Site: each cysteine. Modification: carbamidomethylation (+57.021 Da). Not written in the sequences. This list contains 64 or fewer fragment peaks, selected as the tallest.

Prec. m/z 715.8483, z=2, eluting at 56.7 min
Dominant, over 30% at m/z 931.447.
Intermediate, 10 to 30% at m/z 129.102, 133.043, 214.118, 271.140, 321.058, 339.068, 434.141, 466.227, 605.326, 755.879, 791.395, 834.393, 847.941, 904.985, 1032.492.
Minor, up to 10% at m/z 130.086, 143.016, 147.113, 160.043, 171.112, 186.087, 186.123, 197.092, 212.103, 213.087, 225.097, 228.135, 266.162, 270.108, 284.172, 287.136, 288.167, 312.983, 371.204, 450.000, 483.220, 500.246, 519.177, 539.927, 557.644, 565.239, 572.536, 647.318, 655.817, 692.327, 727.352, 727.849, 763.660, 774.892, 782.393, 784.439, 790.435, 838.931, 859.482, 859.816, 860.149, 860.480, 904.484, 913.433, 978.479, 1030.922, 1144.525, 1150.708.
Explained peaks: y5 605.326 | y7 +ND 834.393 | y8 +P 931.447 | y8²⁺ 466.227 | y9 +T 1032.492 | b2 +[Carbamyl]-GL 214.118 | b3 +G 271.140 | b5 +QT 500.246 | y8-H2O 913.433 | b5-NH3 483.220 | a2 186.123 | int(GQT) 287.136
Assignment: [Carbamyl]-GLGQTPNDERSTL - moderate, 80% or none of these - very weak, 20%
Measured neutral mass: 1429.682 Da

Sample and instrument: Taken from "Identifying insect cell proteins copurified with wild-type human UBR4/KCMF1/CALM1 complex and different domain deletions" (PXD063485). Sample species: Trichoplusia ni. Conditions of this sample: strain: High Five cells; material: purified recombinant human UBR4/KCMF1/CALM1 complex with copurified insect proteins; extract: HisTrap affinity and size-exclusion purification. The peptides result from digestion with trypsin. Setup: Orbitrap Exploris 480, HCD.